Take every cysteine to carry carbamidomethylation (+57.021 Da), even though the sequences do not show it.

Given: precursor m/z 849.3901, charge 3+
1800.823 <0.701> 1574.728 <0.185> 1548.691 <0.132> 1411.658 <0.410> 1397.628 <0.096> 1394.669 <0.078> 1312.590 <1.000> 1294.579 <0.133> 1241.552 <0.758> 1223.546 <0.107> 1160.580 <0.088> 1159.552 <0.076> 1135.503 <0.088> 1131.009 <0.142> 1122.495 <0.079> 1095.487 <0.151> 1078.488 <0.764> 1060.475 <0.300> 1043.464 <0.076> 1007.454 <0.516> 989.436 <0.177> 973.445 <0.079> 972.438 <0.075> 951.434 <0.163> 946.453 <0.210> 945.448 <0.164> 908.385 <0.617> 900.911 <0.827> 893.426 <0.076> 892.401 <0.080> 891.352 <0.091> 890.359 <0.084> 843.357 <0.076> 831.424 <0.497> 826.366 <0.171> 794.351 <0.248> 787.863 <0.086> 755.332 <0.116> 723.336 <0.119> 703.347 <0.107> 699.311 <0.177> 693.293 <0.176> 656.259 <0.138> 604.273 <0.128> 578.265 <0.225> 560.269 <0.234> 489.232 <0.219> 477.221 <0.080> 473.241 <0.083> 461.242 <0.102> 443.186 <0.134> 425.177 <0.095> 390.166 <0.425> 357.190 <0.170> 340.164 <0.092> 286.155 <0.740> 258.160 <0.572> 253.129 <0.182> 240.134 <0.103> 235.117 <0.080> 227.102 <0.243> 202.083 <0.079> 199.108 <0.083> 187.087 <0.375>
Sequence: VWASNSTPEYVAYAVNTDTHSPH
P(correct): 99%
PTMs: none
Matched intensity: 77%
Cleavages seen: 16 of 22
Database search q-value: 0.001
Neutral mass: 2545.148 Da
Termini: one end was not made by the enzyme
Order not shown by the fragments: V1-W2, S4-S6, P8-E9, N16-T17, P22-H23
What each peak is: 1312.590: y_12+, 900.911: y_16++, 1078.488: y_10+, 1241.552: y_11+, 286.155: b_2+, 1800.823: y_16+, 908.385: y_8+, 258.160: a_2+, 1007.454: y_9+, 390.166: internal PEY, 1411.658: y_13+, 1060.475: y_10-H2O+, 227.102: internal PE, 560.269: internal PEYVA, 578.265: y_5+, 489.232: internal PEYV, 1574.728: y_14+, 253.129: y_2+, 989.436: y_9-H2O+, 693.293: y_6+, 826.366: b_8-NH3+, 357.190: b_3+, 951.434: y_17++, 1095.487: y_20++, 1131.009: y_21++, 1294.579: y_12-H2O+, 723.336: internal PEYVAY, 1223.546: y_11-H2O+, 340.164: y_3+, 891.352: y_8-NH3+, 1135.503: b_10+, 787.863: y_14++, 199.108: internal TP, 892.401: y_16-NH3++, 477.221: y_4+, 235.117: y_2-H2O+, 202.083: internal SN, 973.445: b_9+ isotope, 1122.495: y_21-NH3++, 1043.464: y_19-NH3++, 972.438: b_9+

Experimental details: Sample origin: Segatella baroniae B14. Recorded for this sample: strain: B14; material: cells; medium: M2-B. Digest: trypsin. Fragmentation by HCD; spectra measured on Q Exactive HF.